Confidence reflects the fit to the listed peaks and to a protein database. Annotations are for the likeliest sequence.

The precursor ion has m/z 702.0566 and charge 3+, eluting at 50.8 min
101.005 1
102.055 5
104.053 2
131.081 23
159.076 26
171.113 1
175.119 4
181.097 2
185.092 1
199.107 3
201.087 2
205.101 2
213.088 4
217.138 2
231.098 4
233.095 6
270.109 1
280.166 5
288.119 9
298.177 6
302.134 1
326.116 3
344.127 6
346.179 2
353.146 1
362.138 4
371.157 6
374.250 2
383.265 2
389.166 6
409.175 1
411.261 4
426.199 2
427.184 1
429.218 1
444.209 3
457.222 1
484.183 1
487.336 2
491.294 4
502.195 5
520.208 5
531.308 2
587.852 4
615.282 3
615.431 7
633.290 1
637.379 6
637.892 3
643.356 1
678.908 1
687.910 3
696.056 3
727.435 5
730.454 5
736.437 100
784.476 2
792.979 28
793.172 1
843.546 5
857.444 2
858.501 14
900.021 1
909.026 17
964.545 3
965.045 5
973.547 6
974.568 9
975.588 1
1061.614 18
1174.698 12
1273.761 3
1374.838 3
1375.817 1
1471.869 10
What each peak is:
| m/z | ion |
|---|---|
| 102.055 | E immonium |
| 104.053 | M immonium |
| 131.081 | a2 |
| 159.076 | b2 |
| 171.113 | PT-CO internal |
| 175.119 | y1 |
| 181.097 | PT-H2O internal |
| 199.107 | PT internal |
| 201.087 | AE internal |
| 205.101 | TM-CO internal |
| 213.088 | ET-H2O internal |
| 231.098 | ET internal |
| 233.095 | TM internal |
| 270.109 | b3-H2O |
| 280.166 | PTV-H2O internal |
| 288.119 | b3 |
| 298.177 | PTV internal |
| 302.134 | AET internal |
| 344.127 | ETM-H2O internal |
| 346.179 | TML internal |
| 362.138 | ETM internal |
| 371.157 | b4-H2O |
| 374.250 | y3 |
| 389.166 | b4 |
| 411.261 | LPTV internal |
| 487.336 | y4 |
| 502.195 | b5-H2O |
| 520.208 | b5 |
| 531.308 | y9++ |
| 587.852 | y10++ |
| 615.282 | b6-H2O |
| 615.431 | y5 |
| 633.290 | b6 |
| 637.379 | y11++ |
| 678.908 | y12-H2O++ |
| 687.910 | y12++ |
| 696.056 | prec-H2O+++ |
| 727.435 | y13-H2O++ |
| 730.454 | y6 |
| 736.437 | y13++ |
| 784.476 | y14-NH3++ |
| 792.979 | y14++ |
| 843.546 | y7 |
| 857.444 | b16-NH3++ |
| 858.501 | y15++ |
| 900.021 | y16-H2O++ |
| 909.026 | y16++ |
| 964.545 | y17-H2O++ |
| 965.045 | y17-NH3++ |
| 973.547 | y17++ |
| 1061.614 | y9 |
| 1174.698 | y10 |
| 1273.761 | y11 |
| 1471.869 | y13 |
First choice: SAETMLPTVISMLDKLAKR
Confidence: 99%
PTMs: none
Formula: C91H162N24O28S2
Precursor mass error: +2.3 ppm
Matched intensity: 90%
Source protein: Small ribosomal subunit protein bS20 (rpsT, F0RGD7)
Residues: 43-61
Organism: Cellulophaga lytica
Measured neutral mass: 2103.148 Da

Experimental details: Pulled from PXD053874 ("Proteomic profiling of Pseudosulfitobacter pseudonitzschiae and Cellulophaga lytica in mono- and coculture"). The study covers Cellulophaga lytica and Pseudosulfitobacter pseudonitzschiae. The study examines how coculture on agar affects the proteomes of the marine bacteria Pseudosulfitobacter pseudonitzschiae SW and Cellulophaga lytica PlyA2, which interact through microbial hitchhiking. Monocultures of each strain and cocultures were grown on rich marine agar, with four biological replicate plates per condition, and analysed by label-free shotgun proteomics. Experimental condition: material: cells from agar colonies; medium: RMAR agar (1.2% agar). The protease here was trypsin. MS2 spectra: HCD, acquired on Orbitrap Exploris 480.